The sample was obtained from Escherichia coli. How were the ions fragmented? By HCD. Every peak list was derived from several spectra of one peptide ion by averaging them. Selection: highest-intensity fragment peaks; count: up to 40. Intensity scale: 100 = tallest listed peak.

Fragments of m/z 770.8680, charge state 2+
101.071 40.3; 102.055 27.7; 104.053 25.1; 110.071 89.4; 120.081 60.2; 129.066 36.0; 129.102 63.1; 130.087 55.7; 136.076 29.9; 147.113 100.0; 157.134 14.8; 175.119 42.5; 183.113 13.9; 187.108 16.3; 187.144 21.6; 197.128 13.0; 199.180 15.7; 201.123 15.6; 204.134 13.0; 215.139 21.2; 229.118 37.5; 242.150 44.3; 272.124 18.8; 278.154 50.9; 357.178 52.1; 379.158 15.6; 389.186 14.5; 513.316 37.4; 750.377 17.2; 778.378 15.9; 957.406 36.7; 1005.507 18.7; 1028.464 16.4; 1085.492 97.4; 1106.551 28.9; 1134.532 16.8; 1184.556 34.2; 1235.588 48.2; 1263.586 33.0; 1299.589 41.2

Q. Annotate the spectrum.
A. 147.11 y1+ +K, 278.15 y2+ +M, 1028.46 y9+, 1085.49 y10+ +G, 1184.56 y11+ +V, 1299.59 y12+ +D, 129.07 b2+ +GA, 242.15 b3+ +L, 357.18 b4+ +D, 1263.59 b13+, 129.10 y1-H2O+, 130.09 y1-NH3+, 101.07 a2+, 1235.59 a13+, 201.12 internal-LD-CO, 229.12 internal-LD, 272.12 internal-DVG, 102.06 Imm-E, 104.05 Imm-M

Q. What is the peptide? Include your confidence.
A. GALDVGATAINEEMK with a sodium ion in place of a proton (+21.982 Da) (unlocalised)
Estimated probability: 99%

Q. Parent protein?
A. NADP-dependent malic enzyme (maeB, P76558), residues 330 to 344.

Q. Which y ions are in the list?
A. y1, y2, y9, y10, y11 and y12.

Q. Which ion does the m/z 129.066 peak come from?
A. m/z 129.066, ion b2+, the first 2 residues (GA), charge 1+.